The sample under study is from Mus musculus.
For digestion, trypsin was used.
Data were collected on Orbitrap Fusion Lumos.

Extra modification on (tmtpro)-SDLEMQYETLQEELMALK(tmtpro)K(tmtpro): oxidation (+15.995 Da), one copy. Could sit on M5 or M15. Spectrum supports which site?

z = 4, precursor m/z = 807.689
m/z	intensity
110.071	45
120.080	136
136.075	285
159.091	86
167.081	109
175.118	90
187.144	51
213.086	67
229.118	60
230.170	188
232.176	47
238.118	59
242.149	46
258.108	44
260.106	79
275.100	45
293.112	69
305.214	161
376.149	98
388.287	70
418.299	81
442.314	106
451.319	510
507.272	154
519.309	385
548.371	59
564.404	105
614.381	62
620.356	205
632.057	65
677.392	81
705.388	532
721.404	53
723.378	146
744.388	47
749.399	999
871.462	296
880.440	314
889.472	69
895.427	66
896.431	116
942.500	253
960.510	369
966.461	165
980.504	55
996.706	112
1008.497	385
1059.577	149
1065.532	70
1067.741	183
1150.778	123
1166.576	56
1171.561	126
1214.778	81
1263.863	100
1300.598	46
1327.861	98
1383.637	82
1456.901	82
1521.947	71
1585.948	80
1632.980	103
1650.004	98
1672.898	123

The observation of b5 at 880.440, b6 at 1008.497 and b7 at 1171.561 is consistent with M15 and inconsistent with M5. The modification is located at M15, i.e. (tmtpro)-SDLEMQYETLQEELM(ox)ALK(tmtpro)K(tmtpro).

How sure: near certain, 99%
Peaks accounted for:
Y immonium 136.075
internal DL 229.118
internal LQ 242.149
internal QE 258.108
internal MQ 260.106
internal YE-H2O 275.100
internal YE 293.112
intact tag 305.214
y2^2+ 442.314
y1 451.319
b2 507.272
b3 620.356
a4 721.404
b4 749.399
b5 880.440
a6 980.504
y3 996.706
b6 1008.497
y4 1067.741
y5-CH4SO 1150.778
b7 1171.561
y5 1214.778
y6-CH4SO 1263.863
b8 1300.598
y6 1327.861
b9-H2O 1383.637
y7 1456.901
y8-CH4SO 1521.947
y8 1585.948
y9-CH4SO 1650.004